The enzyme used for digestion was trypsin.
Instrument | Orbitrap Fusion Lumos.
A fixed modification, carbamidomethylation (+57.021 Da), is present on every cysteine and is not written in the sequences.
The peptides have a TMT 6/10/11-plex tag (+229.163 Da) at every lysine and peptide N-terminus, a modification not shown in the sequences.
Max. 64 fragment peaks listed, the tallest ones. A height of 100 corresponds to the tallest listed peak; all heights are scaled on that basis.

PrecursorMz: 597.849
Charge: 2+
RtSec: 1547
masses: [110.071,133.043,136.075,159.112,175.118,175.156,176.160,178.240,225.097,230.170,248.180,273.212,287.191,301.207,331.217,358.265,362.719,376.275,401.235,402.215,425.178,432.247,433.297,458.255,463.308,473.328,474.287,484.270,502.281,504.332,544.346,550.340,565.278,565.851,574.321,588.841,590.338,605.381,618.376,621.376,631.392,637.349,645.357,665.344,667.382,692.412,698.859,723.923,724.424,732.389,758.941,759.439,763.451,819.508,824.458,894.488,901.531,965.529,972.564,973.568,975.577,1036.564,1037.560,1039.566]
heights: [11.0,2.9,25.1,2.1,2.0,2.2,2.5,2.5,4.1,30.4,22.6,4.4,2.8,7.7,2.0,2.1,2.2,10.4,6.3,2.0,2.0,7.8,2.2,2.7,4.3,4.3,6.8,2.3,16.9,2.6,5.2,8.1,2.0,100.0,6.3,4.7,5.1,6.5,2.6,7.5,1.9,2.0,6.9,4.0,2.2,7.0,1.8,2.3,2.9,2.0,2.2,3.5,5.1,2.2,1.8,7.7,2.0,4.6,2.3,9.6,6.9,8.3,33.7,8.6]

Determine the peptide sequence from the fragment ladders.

Taking the precursor at m/z 597.849 with its charge of 2+, we get a neutral mass of 1193.683 Da.

y ladder (C-terminus first), start = water + proton (19.018):
y1 376.275: +357.257 = K(+229.16)
y2 463.308: +87.033 = S
y3 550.340: +87.032 = S
y4 621.376: +71.036 = A
y5 692.412: +71.036 = A
y6 763.451: +71.039 = A
y7 894.488: +131.037 = M
What is left from the last y ion to MH+: 300.20 = A with the terminal +229.16

Reading the b ions from the N-terminus, with a proton (1.007) as the start:
b1 301.207: +300.200 = A with the terminal +229.16
b2 432.247: +131.040 = M
b4 574.321: +142.074 = a mass that would fit A + A
b5 645.357: +71.036 = A
b6 732.389: +87.032 = S
From the final b ion to the full peptide (MH+, water subtracted): 444.29 = a mass that would fit K(+229.16) + S

The matching sequence is AMAAASSK, which has a calculated mass of 1193.684 Da.

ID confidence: almost certain
Ions assigned: tag ion 230.170; a(1) 273.212; b(1) 301.207; y(1)-H2O 358.265; y(1) 376.275; b(2) 432.247; y(2) 463.308; y(3) 550.340; b(4) 574.321; prec-H2O²⁺ 588.841; y(4) 621.376; b(5) 645.357; y(5) 692.412; b(6) 732.389; y(6) 763.451; y(7) 894.488